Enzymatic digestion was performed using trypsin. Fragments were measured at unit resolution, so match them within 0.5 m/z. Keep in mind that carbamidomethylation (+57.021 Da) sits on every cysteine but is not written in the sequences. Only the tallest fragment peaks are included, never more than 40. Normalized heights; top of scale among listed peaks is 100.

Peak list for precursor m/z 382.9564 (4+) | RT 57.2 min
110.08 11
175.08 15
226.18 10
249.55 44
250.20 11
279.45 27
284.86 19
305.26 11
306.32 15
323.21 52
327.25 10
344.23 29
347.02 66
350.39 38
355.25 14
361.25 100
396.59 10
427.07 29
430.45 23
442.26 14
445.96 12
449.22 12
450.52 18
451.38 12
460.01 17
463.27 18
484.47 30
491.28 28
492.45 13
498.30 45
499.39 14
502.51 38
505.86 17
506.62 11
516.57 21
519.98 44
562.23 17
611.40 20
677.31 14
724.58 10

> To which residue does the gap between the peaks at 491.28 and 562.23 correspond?
The gap amounts to 70.95; the matching residue is alanine (A) at residue mass 71.04.

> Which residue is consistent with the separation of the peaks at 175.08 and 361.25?
Spacing 186.17 -> tryptophan (W), residue mass 186.08.

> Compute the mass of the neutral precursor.
(m/z − 1.00728) × 4 = 1527.796 Da.

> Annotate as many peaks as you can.
- y1, 175.08
- y2, 361.25
- y3, 498.30
- y4, 611.40
- y4(2+), 306.32
- y5, 724.58
- y6(2+), 427.07
- y7(2+), 484.47
- y7(3+), 323.21
- y8(2+), 519.98
- y8(3+), 347.02
- b4, 491.28
- b5, 562.23
- b6, 677.31
- b8(2+), 460.01
- b9(2+), 516.57
- y2-NH3, 344.23
- a4, 463.27
- imm H, 110.08
- y3 isotope, 499.39

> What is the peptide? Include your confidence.
(-17.03)-QEHIADKLLHWR (confidence 99%)